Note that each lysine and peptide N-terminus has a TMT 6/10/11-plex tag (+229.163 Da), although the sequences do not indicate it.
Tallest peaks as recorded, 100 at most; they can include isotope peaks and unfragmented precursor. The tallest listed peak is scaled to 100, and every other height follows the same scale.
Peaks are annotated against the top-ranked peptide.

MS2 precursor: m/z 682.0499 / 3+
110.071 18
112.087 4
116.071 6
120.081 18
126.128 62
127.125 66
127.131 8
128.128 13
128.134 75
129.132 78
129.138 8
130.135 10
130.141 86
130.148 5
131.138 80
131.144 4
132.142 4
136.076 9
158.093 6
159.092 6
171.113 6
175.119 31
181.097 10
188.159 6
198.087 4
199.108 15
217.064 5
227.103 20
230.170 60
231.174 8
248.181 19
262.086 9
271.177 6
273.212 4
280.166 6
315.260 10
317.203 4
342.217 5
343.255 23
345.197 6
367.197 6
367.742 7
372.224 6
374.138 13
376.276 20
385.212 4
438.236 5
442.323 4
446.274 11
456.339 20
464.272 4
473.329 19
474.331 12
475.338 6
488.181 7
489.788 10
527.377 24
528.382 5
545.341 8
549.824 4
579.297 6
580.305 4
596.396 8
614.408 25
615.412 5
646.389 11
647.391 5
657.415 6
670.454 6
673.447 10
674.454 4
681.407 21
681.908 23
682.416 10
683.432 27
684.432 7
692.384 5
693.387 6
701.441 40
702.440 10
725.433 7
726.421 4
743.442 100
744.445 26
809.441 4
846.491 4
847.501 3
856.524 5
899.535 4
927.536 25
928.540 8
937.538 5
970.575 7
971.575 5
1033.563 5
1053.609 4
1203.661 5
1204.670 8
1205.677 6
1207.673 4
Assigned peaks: y1+ +R (175.12); y4+ +SAL (446.27); y5+ +V (545.34); y6+ +T (646.39); y7+ +P (743.44); y7++ (372.22); y8+ +L (856.52); y9+ +N (970.58); b1+ +I (343.26); b2+ +I (456.34); b3+ +A (527.38); b4+ +S (614.41); b5+ +S (701.44); b7+ +PE (927.54); y1-NH3+ (158.09); y2-NH3+ (271.18); y3-NH3+ (342.22); y7-H2O+ (725.43); y7-NH3+ (726.42); y10-CH4SO+ (1053.61); b4-H2O+ (596.40); a1+ (315.26); a5+ (673.45); a7+ (899.54); internal PT-CO (171.11); internal PT-H2O (181.10); internal PT (199.11); internal PE (227.10); internal M[+15.9949]N (262.09); internal PEM[+15.9949] (374.14); internal PTVS (385.21); internal PEM[+15.9949]N (488.18); Imm-R-NH3 (112.09); cleaved tag (230.17); reporter (126.13); reporter (127.13); reporter (127.13); reporter (128.13); reporter (128.13); reporter (129.13); reporter (129.14); reporter (130.14); reporter (130.14); reporter (130.15); reporter (131.14); reporter (131.14); reporter M+1 (132.14); cleaved tag M+1 (231.17); b3+ M+1 (528.38); b4+ M+1 (615.41); y6+ M+1 (647.39); a5+ M+1 (674.45); b5+ M+1 (702.44); y7+ M+1 (744.45); b7+ M+1 (928.54); y9+ M+1 (971.58)
Possible peptides: {"IIASSPEM[+15.9949]NLPTVSALR": "very high"}
Explained intensity: 75%
Bonds covered: 13 of 16
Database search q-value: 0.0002
From protein: Pyrroline-5-carboxylate reductase 2 (PYCR2, Q96C36)
Position in protein: 30-46
Stretches of unproven order: P6-E7, S14-L16

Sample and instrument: In terms of species, the sample is from Homo sapiens. Experimental condition: strain: HUDEP2; material: cells; mixed conditions: wild type and HBB knockout. Digestion protease: trypsin. Run on LTQ Orbitrap, fragmented with HCD.